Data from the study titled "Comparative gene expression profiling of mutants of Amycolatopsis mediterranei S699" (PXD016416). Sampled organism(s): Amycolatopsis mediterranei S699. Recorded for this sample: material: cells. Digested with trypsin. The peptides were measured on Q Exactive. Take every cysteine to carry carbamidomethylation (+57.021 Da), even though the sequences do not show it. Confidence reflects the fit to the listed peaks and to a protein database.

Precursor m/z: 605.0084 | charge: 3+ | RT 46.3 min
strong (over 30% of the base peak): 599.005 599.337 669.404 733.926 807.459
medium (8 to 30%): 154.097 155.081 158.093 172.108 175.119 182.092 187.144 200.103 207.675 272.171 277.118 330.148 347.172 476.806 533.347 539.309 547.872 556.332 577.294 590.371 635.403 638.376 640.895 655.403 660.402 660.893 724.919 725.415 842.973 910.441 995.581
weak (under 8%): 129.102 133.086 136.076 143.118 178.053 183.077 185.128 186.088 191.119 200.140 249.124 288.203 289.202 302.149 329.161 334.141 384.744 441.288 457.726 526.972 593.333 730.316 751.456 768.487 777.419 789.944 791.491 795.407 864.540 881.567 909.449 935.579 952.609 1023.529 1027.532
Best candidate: QAFEGTNIALLVGARPR (prob. 99%)
Cleavages seen: 14 of 16
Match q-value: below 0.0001
Source protein: Malate dehydrogenase (mdh, A0A9R0NYX6)
Residues: 77-93
Organism: Amycolatopsis mediterranei
Measured neutral mass: 1812.003 Da
Annotation:
y1+: 175.12
y2+: 272.17
y5+: 556.33
y6+: 655.40
y7+: 768.49
y7++: 384.74
y8+: 881.57
y8++: 441.29
y9+: 952.61
y9++: 476.81
y10++: 533.35
y11++: 590.37
y12++: 640.90
y13++: 669.40
y14++: 733.93
y15++: 807.46
y16++: 842.97
b2+: 200.10
b3+: 347.17
y1-NH3+: 158.09
y5-NH3+: 539.31
y6-NH3+: 638.38
y7-NH3+: 751.46
y8-NH3+: 864.54
y9-NH3+: 935.58
y13-H2O++: 660.40
y13-NH3++: 660.89
y14-H2O++: 724.92
y14-NH3++: 725.42
b2-H2O+: 182.09
b2-NH3+: 183.08
b3-H2O+: 329.16
b3-NH3+: 330.15
b7-H2O+: 730.32
b10-H2O+: 1027.53
a2+: 172.11
precursor-H2O+++: 599.01
precursor-NH3+++: 599.34
internal IA: 185.13
internal FE-CO: 249.12
internal FE: 277.12
internal FEG: 334.14